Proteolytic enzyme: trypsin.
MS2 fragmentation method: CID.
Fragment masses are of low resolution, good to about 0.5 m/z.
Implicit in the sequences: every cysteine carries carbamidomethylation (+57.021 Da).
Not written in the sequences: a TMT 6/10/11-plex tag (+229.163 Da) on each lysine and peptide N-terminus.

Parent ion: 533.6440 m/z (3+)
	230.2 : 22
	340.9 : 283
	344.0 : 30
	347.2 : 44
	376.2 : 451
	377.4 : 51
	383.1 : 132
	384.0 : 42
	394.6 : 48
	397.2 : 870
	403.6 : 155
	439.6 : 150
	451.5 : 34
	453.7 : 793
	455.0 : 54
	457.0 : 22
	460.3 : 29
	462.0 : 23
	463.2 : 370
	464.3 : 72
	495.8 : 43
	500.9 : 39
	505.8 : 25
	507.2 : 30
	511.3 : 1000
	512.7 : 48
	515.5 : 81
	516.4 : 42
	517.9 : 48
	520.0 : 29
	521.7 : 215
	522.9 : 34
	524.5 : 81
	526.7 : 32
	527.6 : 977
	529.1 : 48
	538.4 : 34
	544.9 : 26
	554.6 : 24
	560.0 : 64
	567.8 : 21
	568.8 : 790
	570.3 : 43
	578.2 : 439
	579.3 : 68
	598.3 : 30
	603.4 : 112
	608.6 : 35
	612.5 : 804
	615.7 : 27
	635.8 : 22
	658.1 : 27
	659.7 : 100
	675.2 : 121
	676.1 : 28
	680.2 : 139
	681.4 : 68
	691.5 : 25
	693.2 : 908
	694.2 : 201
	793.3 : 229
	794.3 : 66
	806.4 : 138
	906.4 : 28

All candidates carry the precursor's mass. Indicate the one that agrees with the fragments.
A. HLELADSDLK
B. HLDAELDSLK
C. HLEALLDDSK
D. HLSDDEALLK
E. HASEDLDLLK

C = HLEALLDDSK.

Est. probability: 0.99
Peak labels: 376.2 y1 | 463.2 y2 | 578.2 y3 | 693.2 y4 | 806.4 y5 | 403.6 y5++ | 460.3 y6++ | 495.8 y7++ | 680.2 b4 | 340.9 b4++ | 793.3 b5 | 397.2 b5++ | 906.4 b6 | 453.7 b6++ | 511.3 b7++ | 568.8 b8++ | 612.5 b9++ | 675.2 y4-H2O | 603.4 b9-H2O++ | 527.6 precursor-H2O+++ | 464.3 y2 isotope | 579.3 y3 isotope | 676.1 y4-H2O isotope | 681.4 b4 isotope | 694.2 y4 isotope | 794.3 b5 isotope